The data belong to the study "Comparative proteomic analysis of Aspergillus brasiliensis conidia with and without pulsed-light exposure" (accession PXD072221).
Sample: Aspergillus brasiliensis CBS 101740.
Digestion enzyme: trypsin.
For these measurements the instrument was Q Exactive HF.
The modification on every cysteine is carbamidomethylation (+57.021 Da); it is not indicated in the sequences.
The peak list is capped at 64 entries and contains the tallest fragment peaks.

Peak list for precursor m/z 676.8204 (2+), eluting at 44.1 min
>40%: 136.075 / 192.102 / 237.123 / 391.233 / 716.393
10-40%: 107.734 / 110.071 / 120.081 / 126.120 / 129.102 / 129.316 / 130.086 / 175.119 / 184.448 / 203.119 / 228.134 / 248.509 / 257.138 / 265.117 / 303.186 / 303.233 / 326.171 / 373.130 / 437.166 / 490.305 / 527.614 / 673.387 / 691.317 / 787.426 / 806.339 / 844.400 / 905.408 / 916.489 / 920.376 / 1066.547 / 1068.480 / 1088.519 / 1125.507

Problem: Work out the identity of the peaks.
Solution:
F immonium	120.081
y1-18	129.102
y1-17	130.086
Y immonium	136.075
a2	237.123
b2	265.117
PEV internal	326.171
y3	391.233
b4	437.166
y4	490.305
y6	716.393
y7	787.426
y8	916.489
y10	1088.519

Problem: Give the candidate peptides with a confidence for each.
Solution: YTGDEAPEVPFK, probability 99%

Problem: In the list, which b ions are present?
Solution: b2 and b4.

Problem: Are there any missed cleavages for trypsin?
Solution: Zero missed sites.

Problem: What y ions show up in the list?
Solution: y3, y4, y6, y7, y8 and y10.